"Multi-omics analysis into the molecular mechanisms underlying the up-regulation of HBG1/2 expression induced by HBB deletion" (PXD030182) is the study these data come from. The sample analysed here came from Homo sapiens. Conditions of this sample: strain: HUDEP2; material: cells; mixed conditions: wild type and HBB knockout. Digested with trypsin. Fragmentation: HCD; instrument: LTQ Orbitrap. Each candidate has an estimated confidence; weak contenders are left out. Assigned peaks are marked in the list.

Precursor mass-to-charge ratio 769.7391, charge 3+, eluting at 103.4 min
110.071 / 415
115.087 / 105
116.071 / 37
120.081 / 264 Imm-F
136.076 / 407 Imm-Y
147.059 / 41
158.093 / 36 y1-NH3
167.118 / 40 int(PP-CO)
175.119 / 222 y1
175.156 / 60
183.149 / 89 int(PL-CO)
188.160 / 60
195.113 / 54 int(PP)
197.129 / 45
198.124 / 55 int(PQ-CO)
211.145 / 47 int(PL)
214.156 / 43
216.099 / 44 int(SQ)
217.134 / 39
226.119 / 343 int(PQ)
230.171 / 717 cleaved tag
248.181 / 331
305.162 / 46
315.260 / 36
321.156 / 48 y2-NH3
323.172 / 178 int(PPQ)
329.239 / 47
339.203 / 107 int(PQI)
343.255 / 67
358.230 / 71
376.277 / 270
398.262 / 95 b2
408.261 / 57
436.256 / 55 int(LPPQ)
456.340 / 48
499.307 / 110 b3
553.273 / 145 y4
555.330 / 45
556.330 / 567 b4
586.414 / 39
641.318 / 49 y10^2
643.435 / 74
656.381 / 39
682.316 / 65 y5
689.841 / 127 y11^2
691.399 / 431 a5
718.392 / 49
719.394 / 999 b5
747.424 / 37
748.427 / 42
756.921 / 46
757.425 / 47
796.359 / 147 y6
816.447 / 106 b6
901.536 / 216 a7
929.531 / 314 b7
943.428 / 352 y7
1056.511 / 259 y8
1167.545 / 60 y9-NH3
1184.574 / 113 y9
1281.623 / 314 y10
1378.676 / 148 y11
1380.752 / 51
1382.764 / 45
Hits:
* [+229.1629]-PATGYPLPPQIFNESQYR, 0.99
Molecular formula: C104[13C]4H160N25[15N]O30
Calculated mass: 2306.1898 Da
Error: +2.4 ppm
Share of listed intensity explained: 76%
Bond coverage: 14 of 17
Organism: Homo sapiens
Neutral mass: 2306.195 Da
Residues the ladder does not order: P1-A2, S15-Y17